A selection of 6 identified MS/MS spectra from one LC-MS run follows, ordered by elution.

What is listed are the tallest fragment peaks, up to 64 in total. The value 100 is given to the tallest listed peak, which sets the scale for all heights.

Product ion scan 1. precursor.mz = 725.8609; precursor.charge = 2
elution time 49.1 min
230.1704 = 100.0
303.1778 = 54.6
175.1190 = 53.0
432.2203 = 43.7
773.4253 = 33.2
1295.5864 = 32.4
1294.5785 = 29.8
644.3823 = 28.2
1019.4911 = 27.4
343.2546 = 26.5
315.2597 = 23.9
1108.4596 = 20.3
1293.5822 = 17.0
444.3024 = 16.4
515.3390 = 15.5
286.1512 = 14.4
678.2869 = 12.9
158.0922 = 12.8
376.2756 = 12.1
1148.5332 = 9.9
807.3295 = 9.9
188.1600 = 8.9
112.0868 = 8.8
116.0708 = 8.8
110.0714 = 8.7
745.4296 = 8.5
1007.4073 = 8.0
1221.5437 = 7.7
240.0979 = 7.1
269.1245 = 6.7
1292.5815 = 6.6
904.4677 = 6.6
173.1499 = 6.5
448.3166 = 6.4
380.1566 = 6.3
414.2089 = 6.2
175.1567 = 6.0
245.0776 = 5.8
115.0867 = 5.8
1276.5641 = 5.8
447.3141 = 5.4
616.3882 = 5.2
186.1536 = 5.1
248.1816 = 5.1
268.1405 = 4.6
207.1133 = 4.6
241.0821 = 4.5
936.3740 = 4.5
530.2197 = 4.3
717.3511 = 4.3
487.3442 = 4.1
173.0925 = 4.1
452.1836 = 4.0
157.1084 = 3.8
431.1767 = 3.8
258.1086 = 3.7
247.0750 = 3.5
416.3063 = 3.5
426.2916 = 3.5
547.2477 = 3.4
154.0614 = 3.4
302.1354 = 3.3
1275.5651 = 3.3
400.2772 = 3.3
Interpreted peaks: 175.1190 y1, 303.1778 y2, 432.2203 y3, 547.2477 y4, 678.2869 y5, 807.3295 y6, 936.3740 y7, 1007.4073 y8, 1108.4596 y9, 343.2546 b1, 444.3024 b2, 515.3390 b3, 644.3823 b4, 773.4253 b5, 904.4677 b6, 1019.4911 b7, 1148.5332 b8, 157.1084 y1-H2O, 158.0922 y1-NH3, 286.1512 y2-NH3, 414.2089 y3-H2O, 530.2197 y4-NH3, 426.2916 b2-H2O, 315.2597 a1, 416.3063 a2, 487.3442 a3, 616.3882 a4, 745.4296 a5, 173.0925 TA internal, 240.0979 EQ-H2O internal, 245.0776 DE internal, 247.0750 MD internal, 258.1086 EQ internal, 302.1354 TAE internal, 431.1767 TAEE internal, 112.0868 immonium R-NH3, 230.1704 cleaved tag
What it could be:
1. [TMT6plex]-LTAEEMDEQR - 90%
PTMs: a TMT 6/10/11-plex tag on the N-terminus | Chemical formula: C56[13C]4H100N15[15N]O23S | Calculated monoisotopic mass: 1449.6972 Da | Share of listed intensity explained: 73%

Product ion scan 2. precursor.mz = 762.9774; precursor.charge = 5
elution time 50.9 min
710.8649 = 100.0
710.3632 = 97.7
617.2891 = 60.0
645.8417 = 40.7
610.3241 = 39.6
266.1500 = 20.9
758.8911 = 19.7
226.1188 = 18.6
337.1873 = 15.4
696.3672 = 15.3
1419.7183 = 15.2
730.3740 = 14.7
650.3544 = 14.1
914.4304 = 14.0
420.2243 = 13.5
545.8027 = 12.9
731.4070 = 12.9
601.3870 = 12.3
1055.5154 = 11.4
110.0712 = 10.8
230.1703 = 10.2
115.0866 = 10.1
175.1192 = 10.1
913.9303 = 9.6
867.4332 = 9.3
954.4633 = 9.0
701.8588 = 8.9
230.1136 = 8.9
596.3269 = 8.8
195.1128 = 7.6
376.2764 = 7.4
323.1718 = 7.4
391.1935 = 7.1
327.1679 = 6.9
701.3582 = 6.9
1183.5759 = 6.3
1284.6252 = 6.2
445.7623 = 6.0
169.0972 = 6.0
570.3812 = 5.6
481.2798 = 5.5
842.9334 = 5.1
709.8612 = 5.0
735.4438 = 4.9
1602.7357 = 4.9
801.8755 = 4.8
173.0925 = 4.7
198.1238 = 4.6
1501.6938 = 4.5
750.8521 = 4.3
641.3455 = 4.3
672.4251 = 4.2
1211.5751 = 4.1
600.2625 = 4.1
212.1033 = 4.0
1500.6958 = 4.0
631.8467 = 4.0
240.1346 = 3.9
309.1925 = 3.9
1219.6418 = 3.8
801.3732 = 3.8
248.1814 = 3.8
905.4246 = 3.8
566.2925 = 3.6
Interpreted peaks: 175.1192 y1, 391.1935 y3, 617.2891 y5, 730.3740 y6, 867.4332 y7, 954.4633 y8, 1055.5154 y9, 1183.5759 y10, 1284.6252 y11, 1500.6958 y13, 750.8521 y13(2+), 801.3732 y14(2+), 913.9303 y16(2+), 445.7623 b3(2+), 481.2798 b4(2+), 545.8027 b5(2+), 1219.6418 b6, 610.3241 b6(2+), 645.8417 b7(2+), 1419.7183 b8, 710.3632 b8(2+), 758.8911 b9(2+), 842.9334 b11(2+), 600.2625 y5-NH3, 905.4246 y16-NH3(2+), 701.3582 b8-H2O(2+), 169.0972 PA internal, 173.0925 AT internal, 195.1128 PP internal, 198.1238 QP-CO internal, 212.1033 TQ-H2O internal, 226.1188 QP internal, 230.1136 TQ internal, 240.1346 PAA internal, 266.1500 PPA internal, 327.1679 TQP internal, 337.1873 PPAA internal, 566.2925 PPAATQ internal, 110.0712 immonium H, 230.1703 cleaved tag, 701.8588 b8-H2O(2+) isotope, 710.8649 b8(2+) isotope, 801.8755 y14(2+) isotope, 914.4304 y16(2+) isotope, 1501.6938 y13 isotope
What it could be:
1. [+229.1629]-K[+229.1629]C[+71.0371]EAEEAEPPAATQPQTSETQTSHLPESER - 90%

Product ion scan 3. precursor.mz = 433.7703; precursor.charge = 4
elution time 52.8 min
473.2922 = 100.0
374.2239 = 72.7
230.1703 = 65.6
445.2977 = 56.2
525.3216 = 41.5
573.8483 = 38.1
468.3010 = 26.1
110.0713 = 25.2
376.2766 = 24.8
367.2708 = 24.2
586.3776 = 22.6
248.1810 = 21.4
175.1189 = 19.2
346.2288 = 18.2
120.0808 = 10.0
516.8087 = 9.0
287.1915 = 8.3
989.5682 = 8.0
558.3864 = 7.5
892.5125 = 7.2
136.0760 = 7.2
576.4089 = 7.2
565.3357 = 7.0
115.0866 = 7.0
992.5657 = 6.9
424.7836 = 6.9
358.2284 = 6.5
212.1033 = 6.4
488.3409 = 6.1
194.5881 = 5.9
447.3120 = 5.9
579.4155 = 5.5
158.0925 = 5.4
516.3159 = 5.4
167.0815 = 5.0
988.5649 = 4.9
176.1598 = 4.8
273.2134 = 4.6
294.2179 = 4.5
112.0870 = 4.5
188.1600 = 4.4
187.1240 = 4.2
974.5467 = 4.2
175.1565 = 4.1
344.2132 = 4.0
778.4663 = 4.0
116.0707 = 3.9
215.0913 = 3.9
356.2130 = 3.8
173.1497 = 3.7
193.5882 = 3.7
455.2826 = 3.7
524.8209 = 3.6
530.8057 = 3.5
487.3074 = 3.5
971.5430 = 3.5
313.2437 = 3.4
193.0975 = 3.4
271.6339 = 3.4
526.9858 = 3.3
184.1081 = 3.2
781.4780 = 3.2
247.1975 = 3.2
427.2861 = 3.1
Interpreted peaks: 376.2766 y1, 367.2708 y2(2+), 424.7836 y3(2+), 468.3010 y4(2+), 525.3216 y5(2+), 573.8483 y6(2+), 287.1915 b1, 374.2239 b2, 473.2922 b3, 586.3776 b4, 516.3159 y5-H2O(2+), 516.8087 y5-NH3(2+), 565.3357 y6-NH3(2+), 356.2130 b2-H2O, 455.2826 b3-H2O, 346.2288 a2, 445.2977 a3, 184.1081 PN-CO internal, 212.1033 PN internal, 230.1703 cleaved tag
What it could be:
1. [TMT6plex]-GSVLPNSDK[TMT6plex]K[TMT6plex] - 99%
PTMs: a TMT 6/10/11-plex tag on the N-terminus, a TMT 6/10/11-plex tag on K9 and a TMT 6/10/11-plex tag on K10 | Chemical formula: C68[13C]12H137N16[15N]3O22 | Calculated monoisotopic mass: 1731.0499 Da | Share of listed intensity explained: 67%

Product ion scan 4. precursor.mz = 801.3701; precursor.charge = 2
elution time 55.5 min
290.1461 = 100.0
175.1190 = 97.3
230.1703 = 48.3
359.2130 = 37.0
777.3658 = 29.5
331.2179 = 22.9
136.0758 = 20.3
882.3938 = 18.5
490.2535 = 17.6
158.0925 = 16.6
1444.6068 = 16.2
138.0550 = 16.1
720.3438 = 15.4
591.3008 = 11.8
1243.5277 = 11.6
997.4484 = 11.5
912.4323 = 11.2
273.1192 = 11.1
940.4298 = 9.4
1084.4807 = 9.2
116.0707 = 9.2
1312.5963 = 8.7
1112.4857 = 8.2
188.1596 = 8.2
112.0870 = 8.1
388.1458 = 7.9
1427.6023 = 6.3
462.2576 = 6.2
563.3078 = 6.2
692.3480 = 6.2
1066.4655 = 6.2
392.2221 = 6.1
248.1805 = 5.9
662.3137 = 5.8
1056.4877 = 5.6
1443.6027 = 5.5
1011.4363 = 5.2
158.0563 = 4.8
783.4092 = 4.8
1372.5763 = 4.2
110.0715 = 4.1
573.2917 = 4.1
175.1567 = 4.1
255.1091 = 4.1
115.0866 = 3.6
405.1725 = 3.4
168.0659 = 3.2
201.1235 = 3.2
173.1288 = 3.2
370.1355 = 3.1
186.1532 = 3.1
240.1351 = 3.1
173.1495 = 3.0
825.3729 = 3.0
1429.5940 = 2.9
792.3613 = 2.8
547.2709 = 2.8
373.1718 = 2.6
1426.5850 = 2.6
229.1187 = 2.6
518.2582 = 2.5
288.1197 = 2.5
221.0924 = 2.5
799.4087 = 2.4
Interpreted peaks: 175.1190 y1, 290.1461 y2, 405.1725 y3, 518.2582 y4, 662.3137 y6, 825.3729 y7, 882.3938 y8, 1011.4363 y9, 1112.4857 y10, 1243.5277 y11, 359.2130 b1, 490.2535 b2, 591.3008 b3, 720.3438 b4, 777.3658 b5, 940.4298 b6, 997.4484 b7, 1084.4807 b8, 1312.5963 b10, 158.0925 y1-NH3, 273.1192 y2-NH3, 388.1458 y3-NH3, 573.2917 b3-H2O, 1066.4655 b8-H2O, 331.2179 a1, 462.2576 a2, 563.3078 a3, 692.3480 a4, 912.4323 a6, 1056.4877 a8, 792.3613 parent-H2O(2+), 173.1288 SL-CO internal, 201.1235 SL internal, 221.0924 GY internal, 229.1187 LD internal, 288.1197 TEG internal, 373.1718 GSLD internal, 112.0870 immonium R-NH3, 136.0758 immonium Y, 230.1703 cleaved tag
What it could be:
1. [TMT6plex]-EMTEGYGSLDDR - 99%
PTMs: a TMT 6/10/11-plex tag on the N-terminus | Chemical formula: C63[13C]4H105N16[15N]O26S | Calculated monoisotopic mass: 1600.7242 Da | Share of listed intensity explained: 82%

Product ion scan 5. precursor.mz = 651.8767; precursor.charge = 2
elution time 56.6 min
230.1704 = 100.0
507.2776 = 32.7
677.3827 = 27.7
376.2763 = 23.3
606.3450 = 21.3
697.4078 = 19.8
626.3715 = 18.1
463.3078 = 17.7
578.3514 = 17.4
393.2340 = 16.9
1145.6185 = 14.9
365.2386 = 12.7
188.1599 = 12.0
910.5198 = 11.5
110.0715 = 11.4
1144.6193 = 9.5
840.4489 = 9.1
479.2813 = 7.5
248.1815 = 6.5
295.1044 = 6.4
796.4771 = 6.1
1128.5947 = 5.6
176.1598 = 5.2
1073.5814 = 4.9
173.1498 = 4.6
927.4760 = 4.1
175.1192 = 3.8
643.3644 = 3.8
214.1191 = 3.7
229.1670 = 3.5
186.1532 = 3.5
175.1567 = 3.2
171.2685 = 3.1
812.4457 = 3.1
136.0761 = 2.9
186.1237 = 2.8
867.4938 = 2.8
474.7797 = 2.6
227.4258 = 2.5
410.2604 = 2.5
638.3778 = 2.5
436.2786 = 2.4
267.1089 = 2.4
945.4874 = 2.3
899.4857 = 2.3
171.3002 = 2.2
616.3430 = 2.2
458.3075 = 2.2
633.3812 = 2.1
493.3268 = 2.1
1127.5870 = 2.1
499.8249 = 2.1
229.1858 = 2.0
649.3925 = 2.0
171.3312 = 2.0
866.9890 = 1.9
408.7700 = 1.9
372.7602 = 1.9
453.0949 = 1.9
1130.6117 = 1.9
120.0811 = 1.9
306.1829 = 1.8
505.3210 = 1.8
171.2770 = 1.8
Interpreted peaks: 376.2763 y1, 463.3078 y2, 626.3715 y3, 697.4078 y4, 796.4771 y5, 910.5198 y6, 393.2340 b1, 507.2776 b2, 606.3450 b3, 677.3827 b4, 840.4489 b5, 927.4760 b6, 365.2386 a1, 479.2813 a2, 578.3514 a3, 812.4457 a5, 899.4857 a6, 643.3644 parent-NH3(2+), 186.1237 NV-CO internal, 214.1191 NV internal, 136.0761 immonium Y, 230.1704 cleaved tag
What it could be:
1. [TMT6plex]-YNVAYSK[TMT6plex] - 99%
PTMs: a TMT 6/10/11-plex tag on the N-terminus and a TMT 6/10/11-plex tag on K7 | Chemical formula: C55[13C]8H97N11[15N]2O16 | Calculated monoisotopic mass: 1301.7385 Da | Share of listed intensity explained: 70%

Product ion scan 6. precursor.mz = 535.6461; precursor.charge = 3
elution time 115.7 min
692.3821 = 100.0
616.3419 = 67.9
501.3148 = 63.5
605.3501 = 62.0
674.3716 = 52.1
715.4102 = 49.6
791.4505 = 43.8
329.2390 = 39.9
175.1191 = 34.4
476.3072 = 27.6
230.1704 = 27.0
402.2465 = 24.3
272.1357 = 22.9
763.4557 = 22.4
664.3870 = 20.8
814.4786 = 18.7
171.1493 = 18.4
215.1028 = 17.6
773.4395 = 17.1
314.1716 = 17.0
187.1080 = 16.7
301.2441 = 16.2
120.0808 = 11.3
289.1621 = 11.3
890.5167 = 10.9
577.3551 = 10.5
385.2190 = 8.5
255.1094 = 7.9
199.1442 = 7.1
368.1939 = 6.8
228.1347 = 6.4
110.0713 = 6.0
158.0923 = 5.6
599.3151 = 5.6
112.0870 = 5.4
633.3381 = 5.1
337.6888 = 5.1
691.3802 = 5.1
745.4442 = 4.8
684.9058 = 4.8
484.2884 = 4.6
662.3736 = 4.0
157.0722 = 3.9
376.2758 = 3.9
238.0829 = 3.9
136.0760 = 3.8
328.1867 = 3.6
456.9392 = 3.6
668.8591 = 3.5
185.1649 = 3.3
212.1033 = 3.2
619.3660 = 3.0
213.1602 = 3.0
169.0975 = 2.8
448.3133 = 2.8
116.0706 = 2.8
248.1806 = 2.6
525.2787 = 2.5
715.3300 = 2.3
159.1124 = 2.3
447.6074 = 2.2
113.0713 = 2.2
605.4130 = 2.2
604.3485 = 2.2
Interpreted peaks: 175.1191 y1, 289.1621 y2, 402.2465 y3, 501.3148 y4, 616.3419 y5, 715.4102 y6, 814.4786 y7, 329.2390 b1, 476.3072 b2, 605.3501 b3, 692.3821 b4, 791.4505 b5, 890.5167 b6, 158.0923 y1-NH3, 272.1357 y2-NH3, 385.2190 y3-NH3, 484.2884 y4-NH3, 599.3151 y5-NH3, 674.3716 b4-H2O, 773.4395 b5-H2O, 301.2441 a1, 448.3133 a2, 577.3551 a3, 664.3870 a4, 763.4557 a5, 159.1124 SV-CO internal, 169.0975 SV-H2O internal, 171.1493 VV-CO internal, 185.1649 VL-CO internal, 187.1080 SV internal, 199.1442 VV internal, 213.1602 VL internal, 215.1028 VD internal, 228.1347 LN internal, 314.1716 VVD internal, 328.1867 DVL internal, 112.0870 immonium R-NH3, 120.0808 immonium F, 230.1704 cleaved tag
What it could be:
1. [TMT6plex]-VFESVVVDVLNR - 99%
PTMs: a TMT 6/10/11-plex tag on the N-terminus | Chemical formula: C70[13C]4H122N17[15N]O21 | Calculated monoisotopic mass: 1603.9136 Da | Share of listed intensity explained: 90%

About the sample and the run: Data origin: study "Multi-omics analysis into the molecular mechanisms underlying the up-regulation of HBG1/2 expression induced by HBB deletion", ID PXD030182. Organism of origin: Homo sapiens. The sample: strain: HUDEP2; material: cells; mixed conditions: wild type and HBB knockout. The protease here was trypsin. Measured on LTQ Orbitrap (HCD).